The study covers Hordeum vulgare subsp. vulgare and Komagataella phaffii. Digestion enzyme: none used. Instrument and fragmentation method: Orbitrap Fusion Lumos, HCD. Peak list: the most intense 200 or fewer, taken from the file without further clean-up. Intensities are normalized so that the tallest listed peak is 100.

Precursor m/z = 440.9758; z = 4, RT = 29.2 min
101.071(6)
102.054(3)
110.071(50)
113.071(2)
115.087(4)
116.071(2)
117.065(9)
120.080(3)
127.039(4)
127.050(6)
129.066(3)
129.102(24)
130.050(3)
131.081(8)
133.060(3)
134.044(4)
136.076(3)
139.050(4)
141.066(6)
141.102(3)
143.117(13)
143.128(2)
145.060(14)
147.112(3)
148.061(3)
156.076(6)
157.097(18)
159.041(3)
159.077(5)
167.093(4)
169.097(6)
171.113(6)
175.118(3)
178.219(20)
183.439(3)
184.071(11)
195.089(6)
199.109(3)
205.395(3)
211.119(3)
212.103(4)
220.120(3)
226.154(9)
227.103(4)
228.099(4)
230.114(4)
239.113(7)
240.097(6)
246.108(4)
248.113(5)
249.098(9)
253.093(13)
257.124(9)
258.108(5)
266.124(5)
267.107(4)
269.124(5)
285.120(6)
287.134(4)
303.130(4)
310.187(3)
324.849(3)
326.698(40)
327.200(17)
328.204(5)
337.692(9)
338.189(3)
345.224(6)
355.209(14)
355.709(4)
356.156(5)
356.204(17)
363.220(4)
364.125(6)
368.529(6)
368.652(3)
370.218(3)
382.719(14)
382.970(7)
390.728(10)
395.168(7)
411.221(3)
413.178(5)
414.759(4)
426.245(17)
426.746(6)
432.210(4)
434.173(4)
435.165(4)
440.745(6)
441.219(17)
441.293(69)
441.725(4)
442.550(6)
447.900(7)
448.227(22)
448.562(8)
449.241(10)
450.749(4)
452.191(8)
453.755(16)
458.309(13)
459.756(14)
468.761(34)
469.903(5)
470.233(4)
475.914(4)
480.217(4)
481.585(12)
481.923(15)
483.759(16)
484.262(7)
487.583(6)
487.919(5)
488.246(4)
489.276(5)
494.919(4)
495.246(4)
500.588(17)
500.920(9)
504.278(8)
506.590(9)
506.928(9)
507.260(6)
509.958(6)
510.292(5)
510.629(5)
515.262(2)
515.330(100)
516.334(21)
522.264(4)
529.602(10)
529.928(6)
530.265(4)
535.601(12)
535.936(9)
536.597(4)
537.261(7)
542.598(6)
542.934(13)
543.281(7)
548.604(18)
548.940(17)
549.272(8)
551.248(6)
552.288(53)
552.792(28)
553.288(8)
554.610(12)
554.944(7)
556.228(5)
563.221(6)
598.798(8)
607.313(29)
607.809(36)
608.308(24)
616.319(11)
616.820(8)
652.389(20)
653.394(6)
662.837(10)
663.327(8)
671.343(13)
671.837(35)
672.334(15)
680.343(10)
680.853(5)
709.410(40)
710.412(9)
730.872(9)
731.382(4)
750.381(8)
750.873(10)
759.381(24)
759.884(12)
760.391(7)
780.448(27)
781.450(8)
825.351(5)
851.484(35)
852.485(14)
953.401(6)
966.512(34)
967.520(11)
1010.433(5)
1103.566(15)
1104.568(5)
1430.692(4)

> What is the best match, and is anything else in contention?
VGSGTQQHDAAGHGIRLG [high]

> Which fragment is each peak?
imm. Q: 101.071
imm. H: 110.071
internal GS-28: 117.065
internal GS-18: 127.050
internal AG: 129.066
a2: 129.102
internal GT-28: 131.081
internal GT-18: 141.066
internal GS: 145.060
b2: 157.097
internal GT: 159.077
internal GH-28: 167.093
y2-18: 171.113
internal GH: 195.089
internal TQ-18: 212.103
internal SGT-18: 228.099
internal TQ: 230.114
internal SGT: 246.108
internal HD: 253.093
internal QQ: 257.124
internal DAA: 258.108
internal QH: 266.124
internal GTQ-18: 269.124
internal GTQ: 287.134
internal GSGT: 303.130
y6^2: 326.698
y6^2 M+1: 327.200
y3: 345.224
y7^2: 355.209
y7^2 M+1: 355.709
y11^3: 368.529
y8^2: 390.728
internal HDAA: 395.168
y9^2: 426.245
y9^2 M+1: 426.746
internal QHDA: 452.191
y4: 458.309
y10^2: 483.759
y10^2 M+1: 484.262
y14^3: 487.583
y14^3 M+1: 487.919
y15^3: 506.590
y15^3 M+1: 506.928
y15^3 M+2: 507.260
y5: 515.330
y5 M+1: 516.334
y16^3: 535.601
y16^3 M+1: 535.936
y11-18^2: 543.281
y11^2: 552.288
y11^2 M+1: 552.792
y17^3: 554.610
y17^3 M+1: 554.944
y12-18^2: 607.313
y12-17^2: 607.809
y12-17^2 M+1: 608.308
y12^2: 616.319
y12^2 M+1: 616.820
y6: 652.389
y6 M+1: 653.394
y13-18^2: 671.343
y13-17^2: 671.837
y13-17^2 M+1: 672.334
y13^2: 680.343
y7: 709.410
y7 M+1: 710.412
y14^2: 730.872
y15-18^2: 750.381
y15-17^2: 750.873
y15^2: 759.381
y15^2 M+1: 759.884
y15^2 M+2: 760.391
y8: 780.448
y8 M+1: 781.450
y9: 851.484
y9 M+1: 852.485
y10: 966.512
y10 M+1: 967.520
y11: 1103.566
y11 M+1: 1104.568

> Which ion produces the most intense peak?
Identity of m/z 515.330: y5 - the last 5 residues (GIRLG), charge 1+.

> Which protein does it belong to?
Predicted protein (LOC123446525, F2ECH4, Hordeum vulgare), residues 287 to 304.

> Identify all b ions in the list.
b2.

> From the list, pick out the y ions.
y3, y4, y5, y6, y7, y8, y9, y10, y11, y12, y13, y14, y15, y16 and y17.